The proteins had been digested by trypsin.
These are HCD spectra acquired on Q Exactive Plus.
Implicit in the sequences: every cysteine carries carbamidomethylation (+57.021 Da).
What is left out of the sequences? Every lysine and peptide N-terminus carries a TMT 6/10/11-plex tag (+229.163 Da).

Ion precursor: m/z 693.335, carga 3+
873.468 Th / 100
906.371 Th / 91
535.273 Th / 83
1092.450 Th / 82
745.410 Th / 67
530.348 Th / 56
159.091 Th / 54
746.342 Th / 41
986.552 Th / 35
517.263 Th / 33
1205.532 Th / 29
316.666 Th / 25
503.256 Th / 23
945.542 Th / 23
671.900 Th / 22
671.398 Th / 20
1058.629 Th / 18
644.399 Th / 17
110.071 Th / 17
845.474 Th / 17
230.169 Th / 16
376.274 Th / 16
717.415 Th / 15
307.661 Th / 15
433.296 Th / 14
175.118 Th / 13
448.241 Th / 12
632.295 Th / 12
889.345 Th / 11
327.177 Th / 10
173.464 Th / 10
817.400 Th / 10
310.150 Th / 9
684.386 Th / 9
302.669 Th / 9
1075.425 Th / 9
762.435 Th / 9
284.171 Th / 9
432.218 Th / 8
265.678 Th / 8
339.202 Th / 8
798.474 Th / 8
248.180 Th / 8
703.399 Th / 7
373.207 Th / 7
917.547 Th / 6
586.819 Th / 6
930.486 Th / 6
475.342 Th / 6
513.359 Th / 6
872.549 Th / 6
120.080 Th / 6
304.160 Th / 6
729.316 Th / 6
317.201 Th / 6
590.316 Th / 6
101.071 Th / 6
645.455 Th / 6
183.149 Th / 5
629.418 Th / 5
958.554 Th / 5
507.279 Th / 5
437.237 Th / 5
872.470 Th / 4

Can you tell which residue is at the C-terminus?
R (arginine).

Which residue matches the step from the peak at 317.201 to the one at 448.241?
The separation is 131.040, consistent with methionine (M) at residue mass 131.040.

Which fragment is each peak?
{"175.118": "y1 +R", "304.160": "y2 +E", "432.218": "y3 +Q", "503.256": "y4 +A", "632.295": "y5 +E", "746.342": "y6 +N", "906.371": "y7 +C", "1092.450": "y8 +W", "1205.532": "y9 +I", "317.201": "b1 +S", "448.241": "b2 +M", "535.273": "b3 +S", "745.410": "b5 +PL", "873.468": "b6 +Q", "986.552": "b7 +I", "729.316": "y6-17", "889.345": "y7-17", "1075.425": "y8-17", "517.263": "b3-18", "507.279": "a3", "717.415": "a5", "845.474": "a6", "958.554": "a7", "339.202": "PLQ internal", "101.071": "imm. Q", "159.091": "imm. W", "230.169": "whole tag"}

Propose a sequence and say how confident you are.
{"SMSPLQIWCNEAQER": "very strong, 99%"}

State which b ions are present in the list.
b1, b2, b3, b5, b6 and b7.

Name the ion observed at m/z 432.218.
Peak at m/z 432.218, assigned y3: the last 3 residues (QER), charge 1+.